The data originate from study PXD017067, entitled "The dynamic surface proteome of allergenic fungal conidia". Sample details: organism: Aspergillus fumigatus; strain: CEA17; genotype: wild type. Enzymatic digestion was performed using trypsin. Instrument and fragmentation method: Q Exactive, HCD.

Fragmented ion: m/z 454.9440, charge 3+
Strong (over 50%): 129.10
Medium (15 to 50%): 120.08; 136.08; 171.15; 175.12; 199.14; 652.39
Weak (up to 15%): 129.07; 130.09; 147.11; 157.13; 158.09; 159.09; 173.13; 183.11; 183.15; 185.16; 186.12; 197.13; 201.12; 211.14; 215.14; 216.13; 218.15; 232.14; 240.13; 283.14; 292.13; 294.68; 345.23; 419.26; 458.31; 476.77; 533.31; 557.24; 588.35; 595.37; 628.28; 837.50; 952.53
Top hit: VVVIDGKGHLLGR
Chance of being right: 99%
Mods: none; Chemical formula: C61H107N19O16; Precursor error: -3.0 ppm; Matched intensity: 37%; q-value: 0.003; Termini: one end was not made by the enzyme; Residues the ladder does not order: G6-K7
Marked peaks:
| m/z | ion |
|---|---|
| 175.12 | y1 |
| 232.14 | y2 |
| 345.23 | y3 |
| 458.31 | y4 |
| 595.37 | y5 |
| 652.39 | y6 |
| 837.50 | y8 |
| 419.26 | y8++ |
| 952.53 | y9 |
| 476.77 | y9++ |
| 533.31 | y10++ |
| 199.14 | b2 |
| 158.09 | y1-NH3 |
| 171.15 | a2 |